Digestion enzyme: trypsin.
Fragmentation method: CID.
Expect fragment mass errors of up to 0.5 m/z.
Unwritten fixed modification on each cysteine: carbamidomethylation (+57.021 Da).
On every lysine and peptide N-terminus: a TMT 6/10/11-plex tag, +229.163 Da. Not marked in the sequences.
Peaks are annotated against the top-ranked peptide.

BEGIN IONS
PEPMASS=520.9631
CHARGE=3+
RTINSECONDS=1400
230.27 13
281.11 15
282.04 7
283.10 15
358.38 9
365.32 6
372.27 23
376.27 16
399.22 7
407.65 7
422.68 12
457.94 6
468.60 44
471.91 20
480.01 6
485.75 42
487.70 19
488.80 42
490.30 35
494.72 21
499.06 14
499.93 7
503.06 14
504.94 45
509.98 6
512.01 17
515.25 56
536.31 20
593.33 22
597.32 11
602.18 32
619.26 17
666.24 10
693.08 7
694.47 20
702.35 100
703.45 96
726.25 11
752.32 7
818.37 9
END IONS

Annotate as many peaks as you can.
ion	m/z
y1	376.27
y2	490.30
y3	619.26
y5	818.37
y8++	602.18
b4++	372.27
b5++	407.65
b6++	471.91
b7++	536.31
y4-H2O++	365.32
b3-NH3	597.32

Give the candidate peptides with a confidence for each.
ERVEAQENK (confidence 99%)

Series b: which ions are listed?
b4, b5, b6 and b7.

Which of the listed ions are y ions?
y1, y2, y3, y5 and y8.

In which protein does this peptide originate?
Apoptosis-stimulating of p53 protein 1 (Ppp1r13b, Q62415), residues 181 to 189.

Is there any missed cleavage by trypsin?
Uncut after R2; total 1.